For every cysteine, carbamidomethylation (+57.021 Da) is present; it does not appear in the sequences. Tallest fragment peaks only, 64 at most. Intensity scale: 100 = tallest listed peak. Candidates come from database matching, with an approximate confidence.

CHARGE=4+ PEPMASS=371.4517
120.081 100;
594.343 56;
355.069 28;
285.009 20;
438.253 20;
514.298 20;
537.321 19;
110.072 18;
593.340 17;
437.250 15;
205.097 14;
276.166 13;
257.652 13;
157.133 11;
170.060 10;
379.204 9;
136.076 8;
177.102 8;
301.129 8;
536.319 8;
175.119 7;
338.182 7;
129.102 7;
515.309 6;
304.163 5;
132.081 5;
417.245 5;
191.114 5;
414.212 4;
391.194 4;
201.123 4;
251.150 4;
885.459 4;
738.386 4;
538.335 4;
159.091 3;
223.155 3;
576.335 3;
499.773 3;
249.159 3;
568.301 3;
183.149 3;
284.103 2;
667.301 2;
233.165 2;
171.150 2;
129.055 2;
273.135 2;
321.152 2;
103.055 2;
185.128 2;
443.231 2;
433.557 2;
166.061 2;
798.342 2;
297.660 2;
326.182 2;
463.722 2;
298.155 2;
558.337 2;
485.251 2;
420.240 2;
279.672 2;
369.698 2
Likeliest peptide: ALYHLFSHPIER [0.99]
Formula: C70H103N19O17
Explained intensity: 41%
Bond coverage: 10 of 11
Organism: Mus musculus
Precursor neutral mass: 1481.778 Da
Residues the ladder does not order: A1-L2
What each peak is:
imm H	110.072
imm F	120.081
imm Y	136.076
a2	157.133
y1	175.119
b2	185.128
y4^2+	257.652
y2	304.163
y5^2+	326.182
y6^2+	369.698
y9^3+	379.204
int(LYH)	414.212
y3	417.245
y10^3+	433.557
y7^2+	443.231
b4	485.251
y8^2+	499.773
y4	514.298
y9^2+	568.301
y6	738.386
y7	885.459

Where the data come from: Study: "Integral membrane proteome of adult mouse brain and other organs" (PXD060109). The sample originates from Mus musculus. Conditions of this sample: genotype: wild type; material: lung; extract: integral membrane fraction (carbonate-extracted); time: adult. The protein sample was treated with trypsin for digestion.